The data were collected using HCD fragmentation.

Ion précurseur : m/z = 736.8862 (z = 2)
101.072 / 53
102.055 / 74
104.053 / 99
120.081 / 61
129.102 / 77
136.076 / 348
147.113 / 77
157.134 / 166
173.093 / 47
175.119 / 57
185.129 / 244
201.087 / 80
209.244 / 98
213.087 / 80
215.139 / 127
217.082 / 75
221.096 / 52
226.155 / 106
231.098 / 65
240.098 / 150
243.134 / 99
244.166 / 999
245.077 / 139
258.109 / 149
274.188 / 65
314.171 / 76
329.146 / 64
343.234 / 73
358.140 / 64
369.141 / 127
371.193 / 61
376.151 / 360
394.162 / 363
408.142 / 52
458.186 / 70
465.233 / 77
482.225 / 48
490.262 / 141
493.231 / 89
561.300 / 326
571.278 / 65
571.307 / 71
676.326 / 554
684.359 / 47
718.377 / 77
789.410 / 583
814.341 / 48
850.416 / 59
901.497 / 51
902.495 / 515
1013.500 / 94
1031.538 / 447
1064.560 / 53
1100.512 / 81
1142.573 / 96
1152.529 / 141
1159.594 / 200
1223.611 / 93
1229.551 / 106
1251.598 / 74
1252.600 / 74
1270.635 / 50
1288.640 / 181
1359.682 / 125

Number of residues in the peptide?
13 residues in total.

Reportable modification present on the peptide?
No, none to report.

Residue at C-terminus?
V, valine.

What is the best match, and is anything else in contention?
IAEQELLDASERV (prob. 0.99)

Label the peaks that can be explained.
| m/z | ion |
|---|---|
| 101.072 | Q immonium |
| 102.055 | E immonium |
| 157.134 | a2+ |
| 173.093 | int. AE-CO |
| 185.129 | b2+ |
| 201.087 | int. AE |
| 215.139 | int. EL-CO |
| 217.082 | int. SE |
| 240.098 | int. EQ-H2O |
| 243.134 | int. EL |
| 258.109 | int. EQ |
| 274.188 | y2+ |
| 314.171 | b3+ |
| 329.146 | int. AEQ |
| 371.193 | int. QEL |
| 458.186 | int. AEQE |
| 490.262 | y4+ |
| 561.300 | y5+ |
| 571.278 | b5+ |
| 676.326 | y6+ |
| 684.359 | b6+ |
| 789.410 | y7+ |
| 902.495 | y8+ |
| 1031.538 | y9+ |
| 1142.573 | y10-NH3+ |
| 1159.594 | y10+ |
| 1270.635 | y11-H2O+ |
| 1288.640 | y11+ |
| 1359.682 | y12+ |

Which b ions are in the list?
b2, b3, b5 and b6.

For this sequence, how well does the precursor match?
Calculation gives m/z 736.8832, hence an error of +4.1 ppm.